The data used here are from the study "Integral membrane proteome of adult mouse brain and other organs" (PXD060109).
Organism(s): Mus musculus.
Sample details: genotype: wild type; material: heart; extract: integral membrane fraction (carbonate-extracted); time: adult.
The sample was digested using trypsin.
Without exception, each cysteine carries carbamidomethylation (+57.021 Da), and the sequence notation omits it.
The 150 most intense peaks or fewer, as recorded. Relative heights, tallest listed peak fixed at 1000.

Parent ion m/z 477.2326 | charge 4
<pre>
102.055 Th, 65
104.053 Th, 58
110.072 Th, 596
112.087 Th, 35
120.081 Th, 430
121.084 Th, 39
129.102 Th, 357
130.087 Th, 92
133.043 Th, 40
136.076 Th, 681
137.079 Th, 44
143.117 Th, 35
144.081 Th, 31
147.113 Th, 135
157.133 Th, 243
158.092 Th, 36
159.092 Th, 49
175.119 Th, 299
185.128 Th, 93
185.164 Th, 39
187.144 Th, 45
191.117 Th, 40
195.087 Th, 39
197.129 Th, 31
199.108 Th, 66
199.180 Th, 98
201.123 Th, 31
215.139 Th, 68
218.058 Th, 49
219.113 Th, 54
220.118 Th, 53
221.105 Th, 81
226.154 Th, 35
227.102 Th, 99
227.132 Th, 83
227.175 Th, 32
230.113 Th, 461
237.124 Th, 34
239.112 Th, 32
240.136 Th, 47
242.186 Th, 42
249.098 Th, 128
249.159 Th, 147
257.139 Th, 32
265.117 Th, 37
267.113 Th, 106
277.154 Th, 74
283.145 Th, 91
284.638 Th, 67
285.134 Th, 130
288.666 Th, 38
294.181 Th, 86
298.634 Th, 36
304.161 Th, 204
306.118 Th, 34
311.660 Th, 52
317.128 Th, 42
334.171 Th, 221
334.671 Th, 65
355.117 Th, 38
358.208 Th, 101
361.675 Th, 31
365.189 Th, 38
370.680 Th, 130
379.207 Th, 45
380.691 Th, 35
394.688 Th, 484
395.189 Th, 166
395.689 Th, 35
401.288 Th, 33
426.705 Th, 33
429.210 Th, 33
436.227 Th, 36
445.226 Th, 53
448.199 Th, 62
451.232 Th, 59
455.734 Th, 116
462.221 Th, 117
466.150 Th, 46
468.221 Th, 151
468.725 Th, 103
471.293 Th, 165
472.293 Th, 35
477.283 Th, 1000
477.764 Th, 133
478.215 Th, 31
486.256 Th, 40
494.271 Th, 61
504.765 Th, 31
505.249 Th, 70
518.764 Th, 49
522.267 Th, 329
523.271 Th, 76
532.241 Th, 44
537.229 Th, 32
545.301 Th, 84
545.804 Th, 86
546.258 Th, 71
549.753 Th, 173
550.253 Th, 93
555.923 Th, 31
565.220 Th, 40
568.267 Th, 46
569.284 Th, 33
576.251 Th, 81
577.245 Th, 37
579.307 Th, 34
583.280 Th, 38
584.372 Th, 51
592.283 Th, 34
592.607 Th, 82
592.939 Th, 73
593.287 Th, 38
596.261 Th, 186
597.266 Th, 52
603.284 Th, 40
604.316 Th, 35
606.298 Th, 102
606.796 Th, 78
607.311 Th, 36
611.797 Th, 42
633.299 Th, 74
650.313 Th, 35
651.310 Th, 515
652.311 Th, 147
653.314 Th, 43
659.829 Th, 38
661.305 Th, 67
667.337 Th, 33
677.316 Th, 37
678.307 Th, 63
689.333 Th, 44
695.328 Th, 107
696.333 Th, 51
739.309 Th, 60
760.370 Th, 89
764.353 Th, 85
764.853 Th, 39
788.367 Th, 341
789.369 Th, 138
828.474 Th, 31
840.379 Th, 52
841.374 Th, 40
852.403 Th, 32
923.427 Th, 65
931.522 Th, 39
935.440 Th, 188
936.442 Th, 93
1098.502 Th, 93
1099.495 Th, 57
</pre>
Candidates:
1. LQHGCVLYFHEAFER [very strong]
Modified residues: only the fixed ones
Theoretical neutral mass: 1904.8992 Da
Precursor mass error: +1.1 ppm
Matched intensity: 51%
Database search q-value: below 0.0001
Source protein: Striated muscle-specific serine/threonine-protein kinase (Speg, Q62407)
Order not fixed by the main ion series: L1-H3
Fragment assignments: 136.076 immonium Y; 110.072 immonium H; 651.310 y5; 394.688 y6++; 120.081 immonium F; 788.367 y6; 522.267 y4; 175.119 y1; 304.161 y2; 935.440 y7; 596.261 b5; 549.753 y8++; 395.189 y6++ 13C; 468.221 y7++; 652.311 y5 13C; 249.159 internal-LY-CO; 789.369 y6 13C; 285.134 internal-FH; 462.221 b11+++; 695.328 b6; 468.725 y7++ 13C; 606.298 y9++; 550.253 y8++ 13C; 936.442 y7 13C; 1098.502 y8; 764.353 y12++; 606.796 y9++ 13C; 523.271 y4 13C; 277.154 internal-LY; 633.299 y5-H2O; 102.055 immonium E; 678.307 b6-NH3; 448.199 internal-YFH; 451.232 y3; 219.113 internal-AF; 597.266 b5 13C; 696.333 b6 13C; 218.058 internal-GC; 568.267 a5; 379.207 b3; 137.079 immonium Y 13C; 653.314 y5 13C2; 317.128 internal-GCV; 133.043 immonium C(cam); 191.117 internal-AF-CO; 195.087 internal-HG; 764.853 y12++ 13C; 121.084 immonium F 13C; 355.117 internal-HGC; 677.316 b6-H2O; 298.634 b5++; 436.227 b4; 158.092 y1-NH3; 112.087 immonium R-NH3; 395.689 y6++ 13C2; 667.337 a6; 257.139 internal-FH-CO